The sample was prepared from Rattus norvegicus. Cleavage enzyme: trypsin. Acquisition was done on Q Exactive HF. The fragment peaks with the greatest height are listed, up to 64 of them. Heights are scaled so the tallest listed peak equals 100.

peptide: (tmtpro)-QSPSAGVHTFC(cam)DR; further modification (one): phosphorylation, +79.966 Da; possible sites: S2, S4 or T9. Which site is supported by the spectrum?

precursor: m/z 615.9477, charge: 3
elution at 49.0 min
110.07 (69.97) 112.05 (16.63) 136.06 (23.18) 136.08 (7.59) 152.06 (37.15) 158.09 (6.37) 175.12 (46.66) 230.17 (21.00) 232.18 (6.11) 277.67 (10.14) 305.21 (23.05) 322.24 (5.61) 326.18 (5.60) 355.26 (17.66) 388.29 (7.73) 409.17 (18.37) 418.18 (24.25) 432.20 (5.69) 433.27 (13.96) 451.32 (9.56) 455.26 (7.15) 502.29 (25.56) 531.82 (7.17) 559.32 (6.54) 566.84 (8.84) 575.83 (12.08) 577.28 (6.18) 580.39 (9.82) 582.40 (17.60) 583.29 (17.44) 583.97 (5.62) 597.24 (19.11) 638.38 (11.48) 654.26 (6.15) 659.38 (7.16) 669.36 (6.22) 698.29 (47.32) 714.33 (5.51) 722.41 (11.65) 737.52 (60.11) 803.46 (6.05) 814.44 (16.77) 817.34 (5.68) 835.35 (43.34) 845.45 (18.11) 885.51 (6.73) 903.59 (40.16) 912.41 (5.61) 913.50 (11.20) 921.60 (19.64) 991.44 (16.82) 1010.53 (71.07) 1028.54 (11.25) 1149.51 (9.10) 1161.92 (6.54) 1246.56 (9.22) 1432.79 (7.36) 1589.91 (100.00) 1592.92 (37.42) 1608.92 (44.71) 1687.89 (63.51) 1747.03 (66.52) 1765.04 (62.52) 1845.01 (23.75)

Modification at S2 explains y10 at 1149.51 and y11 at 1246.56; modification at S4 does not. Localization to S2 is in line with y6^2 at 418.18, y6 at 835.35 and y8 at 991.44; localization to T9 is not. It sits on S2: (tmtpro)-QS(ph)PSAGVHTFC(cam)DR.

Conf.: 99%
Explained peaks: 175.12 (y1), 597.24 (y4), 698.29 (y5), 835.35 (y6), 418.18 (y6^2), 991.44 (y8), 1149.51 (y10), 1246.56 (y11), 433.27 (b1), 912.41 (b6), 158.09 (y1-NH3), 817.34 (y6-H2O), 409.17 (y6-H2O^2), 502.29 (b2-H3PO4), 814.44 (b6-H3PO4), 913.50 (b7-H3PO4), 583.29 (precursor-H3PO4^3), 110.07 (immonium H), 305.21 (tag ion)